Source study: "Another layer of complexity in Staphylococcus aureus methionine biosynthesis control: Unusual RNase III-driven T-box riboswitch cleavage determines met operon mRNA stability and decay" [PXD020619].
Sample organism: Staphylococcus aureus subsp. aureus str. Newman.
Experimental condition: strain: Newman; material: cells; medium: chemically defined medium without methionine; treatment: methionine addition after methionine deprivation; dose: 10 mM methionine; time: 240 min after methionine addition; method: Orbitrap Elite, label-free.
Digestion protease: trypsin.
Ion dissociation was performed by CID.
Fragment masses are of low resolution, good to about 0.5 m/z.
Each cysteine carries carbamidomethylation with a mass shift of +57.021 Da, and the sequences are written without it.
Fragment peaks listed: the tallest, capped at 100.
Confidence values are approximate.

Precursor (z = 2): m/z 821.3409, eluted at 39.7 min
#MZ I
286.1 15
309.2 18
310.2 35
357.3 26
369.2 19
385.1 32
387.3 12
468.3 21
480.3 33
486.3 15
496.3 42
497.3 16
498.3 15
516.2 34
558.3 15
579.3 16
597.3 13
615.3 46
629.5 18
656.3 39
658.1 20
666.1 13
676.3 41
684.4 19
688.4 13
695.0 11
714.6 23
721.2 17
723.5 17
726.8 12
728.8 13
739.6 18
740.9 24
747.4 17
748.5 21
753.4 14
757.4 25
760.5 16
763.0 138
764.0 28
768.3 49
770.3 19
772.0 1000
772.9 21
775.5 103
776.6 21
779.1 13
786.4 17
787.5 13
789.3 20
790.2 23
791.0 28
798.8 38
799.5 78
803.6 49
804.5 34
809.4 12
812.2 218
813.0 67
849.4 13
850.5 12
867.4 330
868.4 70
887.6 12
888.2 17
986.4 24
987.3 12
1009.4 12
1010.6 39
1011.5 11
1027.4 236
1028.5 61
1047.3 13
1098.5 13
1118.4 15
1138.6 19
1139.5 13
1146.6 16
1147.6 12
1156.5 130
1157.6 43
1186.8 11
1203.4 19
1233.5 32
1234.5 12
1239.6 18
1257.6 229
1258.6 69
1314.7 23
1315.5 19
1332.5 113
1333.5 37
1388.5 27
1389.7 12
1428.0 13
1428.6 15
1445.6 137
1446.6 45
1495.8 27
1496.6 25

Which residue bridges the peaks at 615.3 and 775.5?
A residue mass of 160.0, that of cysteine (C) with carbamidomethylation, matches the observed gap of 160.2.

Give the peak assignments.
310.2 -> y2, 496.3 -> y4, 656.3 -> y5, 867.4 -> y7, 1027.4 -> y8, 1156.5 -> y9, 1257.6 -> y10, 1388.5 -> y11, 1445.6 -> y12, 772.0 -> y13(2+), 385.1 -> b4, 615.3 -> b6, 775.5 -> b7, 986.4 -> b9, 1332.5 -> b12, 763.0 -> y13-18(2+), 468.3 -> b5-18, 757.4 -> b7-18, 357.3 -> a4, 812.2 -> precursor-18(2+), 497.3 -> y4 isotope, 776.6 -> b7 isotope, 868.4 -> y7 isotope, 987.3 -> b9 isotope, 1028.5 -> y8 isotope, 1157.6 -> y9 isotope, 1258.6 -> y10 isotope, 1333.5 -> b12 isotope, 1389.7 -> y11 isotope, 1446.6 -> y12 isotope

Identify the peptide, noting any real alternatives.
* VPGMTECPNCGEYK (almost certain)